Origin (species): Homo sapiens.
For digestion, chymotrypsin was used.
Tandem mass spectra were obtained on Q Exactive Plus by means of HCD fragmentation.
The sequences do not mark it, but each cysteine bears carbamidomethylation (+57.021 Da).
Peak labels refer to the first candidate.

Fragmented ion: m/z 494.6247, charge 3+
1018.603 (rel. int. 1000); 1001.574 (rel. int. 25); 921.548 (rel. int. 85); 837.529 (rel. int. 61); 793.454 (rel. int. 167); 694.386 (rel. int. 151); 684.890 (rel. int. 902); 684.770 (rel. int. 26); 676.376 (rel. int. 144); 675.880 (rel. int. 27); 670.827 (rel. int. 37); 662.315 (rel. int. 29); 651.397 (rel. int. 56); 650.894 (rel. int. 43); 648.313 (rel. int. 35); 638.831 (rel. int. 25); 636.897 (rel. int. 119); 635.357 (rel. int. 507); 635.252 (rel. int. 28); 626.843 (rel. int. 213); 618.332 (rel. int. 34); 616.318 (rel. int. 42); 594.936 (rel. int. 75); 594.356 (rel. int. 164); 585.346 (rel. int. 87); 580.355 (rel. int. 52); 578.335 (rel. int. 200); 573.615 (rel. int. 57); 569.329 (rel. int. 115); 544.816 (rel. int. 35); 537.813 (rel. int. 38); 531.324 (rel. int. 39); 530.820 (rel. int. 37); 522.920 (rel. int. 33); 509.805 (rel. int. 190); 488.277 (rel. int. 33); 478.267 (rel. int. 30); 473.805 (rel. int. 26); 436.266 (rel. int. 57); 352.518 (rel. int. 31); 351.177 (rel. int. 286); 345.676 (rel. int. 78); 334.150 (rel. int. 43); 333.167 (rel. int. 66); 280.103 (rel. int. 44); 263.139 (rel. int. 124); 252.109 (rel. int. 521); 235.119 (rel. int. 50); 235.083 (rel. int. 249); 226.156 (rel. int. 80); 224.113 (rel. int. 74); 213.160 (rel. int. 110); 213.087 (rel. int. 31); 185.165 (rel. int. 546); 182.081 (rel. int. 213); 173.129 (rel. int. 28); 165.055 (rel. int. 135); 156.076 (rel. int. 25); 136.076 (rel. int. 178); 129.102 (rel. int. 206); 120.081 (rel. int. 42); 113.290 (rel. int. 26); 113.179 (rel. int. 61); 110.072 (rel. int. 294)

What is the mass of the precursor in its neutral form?
It is 1480.852 Da, since (m/z − 1.00728) × 3 gives that value.

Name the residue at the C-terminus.
Tyrosine, written Y.

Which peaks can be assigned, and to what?
1018.603 [y9], 684.890 [y12++], 185.165 [a2], 252.109 [int. NH], 635.357 [y11++], 110.072 [immonium H], 351.177 [int. VNH], 626.843 [y11-NH3++], 182.081 [y1], 578.335 [y10++], 509.805 [y9++], 136.076 [immonium Y], 793.454 [y7], 594.356 [b11++], 694.386 [y6], 676.376 [y6-H2O], 569.329 [y10-H2O++], 213.160 [b2], 585.346 [b11-H2O++], 921.548 [y8], 226.156 [int. PK], 224.113 [int. NH-CO], 651.397 [b12++ isotope], 235.119 [int. HP], 650.894 [b12++], 675.880 [y12-H2O++], 1001.574 [y9-NH3]

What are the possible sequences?
IVNHPKVGRVSIY (confidence 0.99)

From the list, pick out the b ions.
b2, b11 and b12.